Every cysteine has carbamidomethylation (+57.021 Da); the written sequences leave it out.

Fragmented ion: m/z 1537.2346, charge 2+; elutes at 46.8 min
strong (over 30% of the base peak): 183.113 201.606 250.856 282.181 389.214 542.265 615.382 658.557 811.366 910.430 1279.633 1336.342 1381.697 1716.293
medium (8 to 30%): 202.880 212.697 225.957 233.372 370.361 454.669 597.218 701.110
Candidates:
* [+26.0157]-VGVMEEGTVVHDGDEITFTTAEDIIGNAK (low, 40%)
Neutral mass: 3072.455 Da
Annotated peaks:
183.113  b2
282.181  b3
389.214  y4
542.265  b5
615.382  y6
811.366  b8-H2O
910.430  b9-H2O

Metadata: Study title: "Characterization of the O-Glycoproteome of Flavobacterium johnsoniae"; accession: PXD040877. Taxonomy: Flavobacterium johnsoniae UW101. Sample conditions: strain: UW101; extract: SDS-PAGE gel bands, trypsin digest. Digested with trypsin. Measured on Orbitrap Fusion Lumos.